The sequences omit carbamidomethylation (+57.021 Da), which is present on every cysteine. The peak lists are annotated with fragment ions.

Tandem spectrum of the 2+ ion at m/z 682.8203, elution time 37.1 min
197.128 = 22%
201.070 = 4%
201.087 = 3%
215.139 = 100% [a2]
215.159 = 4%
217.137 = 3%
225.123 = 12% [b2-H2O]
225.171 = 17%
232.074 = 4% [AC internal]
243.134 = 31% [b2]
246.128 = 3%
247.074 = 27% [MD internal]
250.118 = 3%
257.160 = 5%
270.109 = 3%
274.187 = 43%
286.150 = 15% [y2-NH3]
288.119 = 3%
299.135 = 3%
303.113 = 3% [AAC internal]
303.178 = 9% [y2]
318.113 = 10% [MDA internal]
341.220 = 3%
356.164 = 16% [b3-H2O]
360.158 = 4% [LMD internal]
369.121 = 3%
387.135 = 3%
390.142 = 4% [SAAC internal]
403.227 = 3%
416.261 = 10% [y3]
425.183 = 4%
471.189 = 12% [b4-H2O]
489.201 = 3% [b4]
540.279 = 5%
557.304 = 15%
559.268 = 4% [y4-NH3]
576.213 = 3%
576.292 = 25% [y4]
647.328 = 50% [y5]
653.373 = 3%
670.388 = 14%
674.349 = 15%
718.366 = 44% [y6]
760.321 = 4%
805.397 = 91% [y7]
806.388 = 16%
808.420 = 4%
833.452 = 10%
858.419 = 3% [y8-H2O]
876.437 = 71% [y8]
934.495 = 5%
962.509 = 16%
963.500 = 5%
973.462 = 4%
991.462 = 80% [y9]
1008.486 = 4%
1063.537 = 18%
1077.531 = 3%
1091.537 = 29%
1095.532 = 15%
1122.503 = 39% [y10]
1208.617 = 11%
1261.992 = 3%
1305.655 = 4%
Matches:
* ELMDASAACIQR (prob. 0.99)
PTMs: only the fixed ones
Chemical formula: C54H93N17O20S2
Precursor error: +2.7 ppm
Protein match: Uncharacterized protein (LMXM_19_0520, E9AS04)
Protein positions: 470-481
Observed mass: 1363.626 Da
Order not fixed by the main ion series: E1-L2, Q11-R12
Probably mixed in: RISAEIYEEVR [z=2] - 274.187 -> y2 | 403.227 -> y3 | 557.304 -> b5 | 670.388 -> b6 | 808.420 -> y6 | 833.452 -> b7 | 1091.537 -> b9 | 1095.532 -> y9 | 1208.617 -> y10

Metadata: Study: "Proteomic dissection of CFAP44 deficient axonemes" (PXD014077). The sample originates from Leishmania mexicana MHOM/GT/2001/U1103. Sample conditions: strain: MHOM/GT/2001/U1103 Cas9 T7; material: flagellar skeletons (axonemes) of promastigotes; genotype: parental (Cas9 T7); extract: detergent- and salt-insoluble flagellar skeleton fraction. Enzymatic digestion was performed using trypsin. Instrument: Q Exactive, HCD.